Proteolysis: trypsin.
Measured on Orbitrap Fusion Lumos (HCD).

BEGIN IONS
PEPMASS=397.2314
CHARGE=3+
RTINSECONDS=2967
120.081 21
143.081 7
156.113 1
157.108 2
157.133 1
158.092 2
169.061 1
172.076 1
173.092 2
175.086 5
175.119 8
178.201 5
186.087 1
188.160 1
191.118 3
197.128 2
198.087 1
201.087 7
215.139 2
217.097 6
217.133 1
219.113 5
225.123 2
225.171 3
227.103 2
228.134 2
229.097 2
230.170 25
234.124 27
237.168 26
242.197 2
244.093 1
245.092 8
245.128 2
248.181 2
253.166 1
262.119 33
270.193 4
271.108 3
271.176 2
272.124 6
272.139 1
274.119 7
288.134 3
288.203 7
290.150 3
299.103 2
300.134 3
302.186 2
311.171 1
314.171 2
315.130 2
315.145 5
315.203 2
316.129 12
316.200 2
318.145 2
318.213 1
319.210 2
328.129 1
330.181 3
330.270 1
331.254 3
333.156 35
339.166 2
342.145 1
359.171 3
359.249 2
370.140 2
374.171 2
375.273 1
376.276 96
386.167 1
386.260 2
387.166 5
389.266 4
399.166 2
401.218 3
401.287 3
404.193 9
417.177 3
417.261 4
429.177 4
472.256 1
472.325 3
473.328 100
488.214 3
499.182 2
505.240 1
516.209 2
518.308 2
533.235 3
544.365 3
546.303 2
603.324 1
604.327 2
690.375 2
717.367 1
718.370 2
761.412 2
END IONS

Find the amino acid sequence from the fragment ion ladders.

Precursor m/z 397.2314 at 3+ works out to 1188.672 Da neutral mass.

The y ladder begins at 19.018 (water plus a proton) and is read from the C-terminus:
y1 376.276: +357.258 = K(+229.16)
y2 473.328: +97.052 = P
y3 544.365: +71.037 = A
Final y -> MH+: 645.31 = a gap, left open

b series from the N-terminal end, starting value H+ (1.007):
b2 262.119: +261.112 = perhaps F + N (order unknown)
b3 333.156: +71.037 = A
b4 404.193: +71.037 = A
b5 533.235: +129.042 = E

The complement of y 544.365 lies 113.09 from b 533.235: L/I

The steps fix <gap 261.112>AAELAPK(tmt), where a mass stands for residues that they leave open. Mass does not tell L from I, so L stands for either.

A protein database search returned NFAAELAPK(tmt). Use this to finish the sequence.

The gap of 261.112 is NF, calculated 261.111.
Its calculated mass is 1188.671 Da, and the precursor gives 1188.672.

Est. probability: 0.99
Interpreted peaks: 473.33 is y2, 376.28 is y1, 333.16 is b3, 262.12 is b2, 234.12 is a2, 237.17 is y2²⁺, 230.17 is cleaved tag, 120.08 is immonium F, 316.13 is b3-NH3, 404.19 is b4, 245.09 is b2-NH3, 201.09 is int AE, 143.08 is int AA, 272.12 is int AAE, 387.17 is b4-NH3, 315.15 is b3-H2O, 219.11 is int FA, 533.24 is b5, 290.15 is int FAA, 544.37 is y3, 191.12 is int FA-CO, 314.17 is int AEL, 359.25 is y1-NH3, 516.21 is b5-NH3, 173.09 is int AE-CO, 505.24 is a5